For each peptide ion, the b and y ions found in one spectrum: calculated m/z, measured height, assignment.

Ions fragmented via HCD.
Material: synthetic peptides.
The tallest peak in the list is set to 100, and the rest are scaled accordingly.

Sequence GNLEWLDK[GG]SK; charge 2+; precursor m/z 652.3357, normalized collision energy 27
[
mass: 147.113; I: 5; annotation: y1
mass: 172.072; I: 38; annotation: b2
mass: 234.145; I: 8; annotation: y2
mass: 285.156; I: 29; annotation: b3
mass: 414.198; I: 17; annotation: b4
mass: 445.740; I: 4; annotation: y6^2
mass: 476.283; I: 13; annotation: y3
mass: 510.261; I: 3; annotation: y7^2
mass: 566.803; I: 12; annotation: y8^2
mass: 591.310; I: 42; annotation: y4
mass: 600.278; I: 10; annotation: b5
mass: 623.825; I: 5; annotation: y9^2
mass: 704.394; I: 53; annotation: y5
mass: 713.362; I: 4; annotation: b6
mass: 828.389; I: 1; annotation: b7
mass: 890.473; I: 100; annotation: y6
mass: 1019.516; I: 49; annotation: y7
mass: 1070.526; I: 2; annotation: b8
mass: 1132.600; I: 9; annotation: y8
mass: 1157.559; I: 2; annotation: b9
]

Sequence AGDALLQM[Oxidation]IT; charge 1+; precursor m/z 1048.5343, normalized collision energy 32
[
mass: 129.066; I: 4; annotation: b2
mass: 233.150; I: 4; annotation: y2
mass: 244.093; I: 41; annotation: b3
mass: 315.130; I: 66; annotation: b4
mass: 380.185; I: 28; annotation: y3
mass: 428.214; I: 100; annotation: b5
mass: 508.244; I: 14; annotation: y4
mass: 541.298; I: 53; annotation: b6
mass: 621.328; I: 8; annotation: y5
mass: 669.357; I: 26; annotation: b7
mass: 816.392; I: 36; annotation: b8
mass: 929.476; I: 6; annotation: b9
]

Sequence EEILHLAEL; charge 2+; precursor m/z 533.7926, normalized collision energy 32
[
mass: 132.102; I: 100; annotation: y1
mass: 259.092; I: 34; annotation: b2
mass: 261.145; I: 8; annotation: y2
mass: 332.182; I: 2; annotation: y3
mass: 372.177; I: 8; annotation: b3
mass: 445.266; I: 2; annotation: y4
mass: 485.261; I: 2; annotation: b4
mass: 582.325; I: 21; annotation: y5
mass: 622.320; I: 24; annotation: b5
mass: 695.409; I: 16; annotation: y6
mass: 735.404; I: 19; annotation: b6
mass: 806.441; I: 21; annotation: b7
mass: 808.493; I: 16; annotation: y7
mass: 935.483; I: 14; annotation: b8
mass: 937.535; I: 4; annotation: y8
]

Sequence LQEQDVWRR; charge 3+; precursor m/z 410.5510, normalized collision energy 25
[
mass: 175.119; I: 3; annotation: y1
mass: 242.150; I: 8; annotation: b2
mass: 308.688; I: 13; annotation: y4^2
mass: 366.201; I: 3; annotation: y5^2
mass: 430.230; I: 12; annotation: y6^2
mass: 494.752; I: 100; annotation: y7^2
mass: 558.781; I: 69; annotation: y8^2
mass: 616.368; I: 2; annotation: y4
]

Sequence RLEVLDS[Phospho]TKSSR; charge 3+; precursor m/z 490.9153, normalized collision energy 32
[
mass: 175.119; I: 16; annotation: y1
mass: 239.143; I: 5; annotation: y4^2
mass: 262.151; I: 10; annotation: y2
mass: 270.192; I: 5; annotation: b2
mass: 289.666; I: 9; annotation: y5^2
mass: 349.183; I: 89; annotation: y3
mass: 399.235; I: 51; annotation: b3
mass: 477.278; I: 37; annotation: y4
mass: 498.303; I: 100; annotation: b4
mass: 578.326; I: 5; annotation: y5
mass: 611.388; I: 43; annotation: b5
mass: 726.414; I: 28; annotation: b6
]

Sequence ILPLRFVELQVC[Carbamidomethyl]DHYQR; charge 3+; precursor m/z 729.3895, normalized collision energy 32
[
mass: 175.119; I: 19; annotation: y1
mass: 227.175; I: 20; annotation: b2
mass: 302.154; I: 9; annotation: y4^2
mass: 303.178; I: 7; annotation: y2
mass: 324.228; I: 2; annotation: b3
mass: 359.667; I: 3; annotation: y5^2
mass: 439.682; I: 10; annotation: y6^2
mass: 466.241; I: 12; annotation: y3
mass: 484.800; I: 2; annotation: b8^2
mass: 489.217; I: 10; annotation: y7^2
mass: 541.342; I: 1; annotation: b9^2
mass: 553.246; I: 2; annotation: y8^2
mass: 593.413; I: 1; annotation: b5
mass: 603.300; I: 40; annotation: y4
mass: 609.788; I: 4; annotation: y9^2
mass: 674.309; I: 1; annotation: y10^2
mass: 718.327; I: 14; annotation: y5
mass: 860.964; I: 2; annotation: b14^2
mass: 875.428; I: 3; annotation: y13^2
mass: 878.357; I: 37; annotation: y6
mass: 968.593; I: 18; annotation: b8
mass: 977.426; I: 22; annotation: y7
mass: 980.497; I: 100; annotation: y15^2
mass: 1006.525; I: 1; annotation: b16^2
mass: 1037.039; I: 7; annotation: y16^2
mass: 1081.677; I: 9; annotation: b9
mass: 1105.484; I: 7; annotation: y8
mass: 1209.735; I: 8; annotation: b10
mass: 1218.568; I: 2; annotation: y9
mass: 1308.804; I: 2; annotation: b11
mass: 1583.861; I: 3; annotation: b13
mass: 1593.748; I: 2; annotation: y12
]

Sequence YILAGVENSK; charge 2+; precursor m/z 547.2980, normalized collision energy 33
[
mass: 147.113; I: 6; annotation: y1
mass: 234.145; I: 6; annotation: y2
mass: 277.155; I: 81; annotation: b2
mass: 348.188; I: 24; annotation: y3
mass: 390.239; I: 14; annotation: b3
mass: 409.224; I: 2; annotation: y8^2
mass: 461.276; I: 2; annotation: b4
mass: 477.230; I: 20; annotation: y4
mass: 576.299; I: 7; annotation: y5
mass: 633.320; I: 57; annotation: y6
mass: 704.357; I: 62; annotation: y7
mass: 817.441; I: 100; annotation: y8
mass: 930.525; I: 5; annotation: y9
]

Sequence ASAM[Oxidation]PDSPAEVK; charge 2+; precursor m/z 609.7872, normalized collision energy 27
[
mass: 147.113; I: 2; annotation: y1
mass: 159.076; I: 2; annotation: b2
mass: 230.114; I: 12; annotation: b3
mass: 246.181; I: 5; annotation: y2
mass: 377.149; I: 25; annotation: b4
mass: 421.716; I: 6; annotation: y8^2
mass: 495.234; I: 17; annotation: y9^2
mass: 530.753; I: 3; annotation: y10^2
mass: 543.314; I: 5; annotation: y5
mass: 574.269; I: 2; annotation: y11^2
mass: 630.346; I: 8; annotation: y6
mass: 745.373; I: 3; annotation: y7
mass: 842.425; I: 100; annotation: y8
mass: 973.393; I: 1; annotation: b10
mass: 989.461; I: 4; annotation: y9
mass: 1060.498; I: 2; annotation: y10
]